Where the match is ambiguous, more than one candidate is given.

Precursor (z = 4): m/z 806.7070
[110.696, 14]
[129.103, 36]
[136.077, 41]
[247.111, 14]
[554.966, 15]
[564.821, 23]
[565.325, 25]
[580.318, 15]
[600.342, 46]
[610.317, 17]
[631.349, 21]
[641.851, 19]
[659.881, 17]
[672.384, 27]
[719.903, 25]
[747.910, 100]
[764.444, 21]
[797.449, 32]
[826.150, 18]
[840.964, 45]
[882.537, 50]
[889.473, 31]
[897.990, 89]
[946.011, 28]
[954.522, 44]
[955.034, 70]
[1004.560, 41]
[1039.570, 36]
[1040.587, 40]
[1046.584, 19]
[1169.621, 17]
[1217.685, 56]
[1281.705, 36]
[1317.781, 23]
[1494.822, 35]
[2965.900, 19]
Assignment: KITIDTPLYTAVINSVGGVLEQFALKNYR
Match probability: 0.90
Molecular formula: C148H239N37O43
Calculated mass: 3222.7652 Da
Matched intensity: 65%
Backbone bonds with an ion: 12 of 28
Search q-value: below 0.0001
Neutral mass: 3222.799 Da
Peak assignments: {"747.910": "y13²⁺", "897.990": "y16²⁺", "1217.685": "b11", "882.537": "b8", "600.342": "b11-H2O²⁺", "840.964": "y15²⁺", "954.522": "y17²⁺", "136.077": "immonium Y", "1039.570": "y8", "1281.705": "y10", "1494.822": "y13", "797.449": "y14²⁺", "889.473": "y16-NH3²⁺", "946.011": "y17-NH3²⁺", "672.384": "b6", "565.325": "b10-NH3²⁺", "564.821": "b10-H2O²⁺", "764.444": "y6", "580.318": "y4"}

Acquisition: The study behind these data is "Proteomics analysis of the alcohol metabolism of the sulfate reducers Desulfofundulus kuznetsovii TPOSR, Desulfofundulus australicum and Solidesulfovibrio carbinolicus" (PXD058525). Sample details: material: cells; genotype: wild type; treatment: electron donor: ethanol; dose: 20 mM; medium: sulfate basal medium with cobalt and vitamin B12; time: mid-exponential phase. The protease used was trypsin. Spectra from Orbitrap Exploris 480, fragmentation method HCD.